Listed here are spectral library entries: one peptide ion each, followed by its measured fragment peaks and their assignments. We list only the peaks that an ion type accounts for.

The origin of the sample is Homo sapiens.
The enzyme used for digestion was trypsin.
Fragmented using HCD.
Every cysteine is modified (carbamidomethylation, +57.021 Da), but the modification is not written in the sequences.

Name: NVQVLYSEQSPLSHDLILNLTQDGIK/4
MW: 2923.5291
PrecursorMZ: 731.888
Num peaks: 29
130.087 62 y1-NH3
136.075 444 imm(Y)
147.113 125 y1
159.113 114 y3²⁺
186.123 702 a2
199.071 53 int(SE-H2O)
200.139 222 int(VQ-CO)
214.118 243 b2
217.081 95 int(SE)
228.134 383 int(VQ)
317.217 431 y3
325.150 102 b3-NH3
341.218 126 int(QVL)
342.176 453 b3
432.244 169 y4
441.245 289 b4
537.302 107 b5-NH3
543.278 61 y5-NH3
550.264 111 int(PLSHD)
554.327 113 b5
560.299 218 y5
661.350 999 y6
700.366 99 b6-NH3
717.384 55 b6
774.435 359 y7
871.457 171 y8-NH3
888.475 447 y8
984.540 108 y9-NH3
1001.569 254 y9
Probability: 99%

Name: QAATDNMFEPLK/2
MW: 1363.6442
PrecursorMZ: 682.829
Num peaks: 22
101.072 118 a1
120.081 278 imm(F)
129.102 303 y1-H2O
130.086 250 y1-NH3
147.113 436 y1
172.109 234 a2
182.093 191 b2-H2O
183.149 246 int(PL-CO)
200.103 185 b2
211.144 192 int(PL)
254.113 239 b3-NH3
260.197 181 y2
271.140 102 b3
357.250 999 y3
468.282 226 y4-H2O
469.204 128 b5-H2O
583.248 117 b6-H2O
633.361 146 y5
714.289 142 b7-H2O
878.445 115 y7
990.398 159 b9-H2O
993.469 102 y8
Probability: 99%

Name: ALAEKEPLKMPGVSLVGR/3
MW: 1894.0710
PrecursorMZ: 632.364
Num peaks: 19
155.081 68 int(PG)
157.133 290 a2
185.128 217 b2
201.086 29 int(AE)
256.164 32 b3
331.209 44 y3
357.215 34 int(GVSL)
392.737 298 y8²⁺
458.224 42 int(AEKE)
470.280 55 int(PLKM)
531.326 251 y5
547.308 44 b10-H2O²⁺
547.809 52 b10-NH3²⁺
630.395 43 y6
642.341 140 b6
687.421 238 y7
784.465 999 y8
915.504 143 y9
980.572 45 b9
Probability: 99%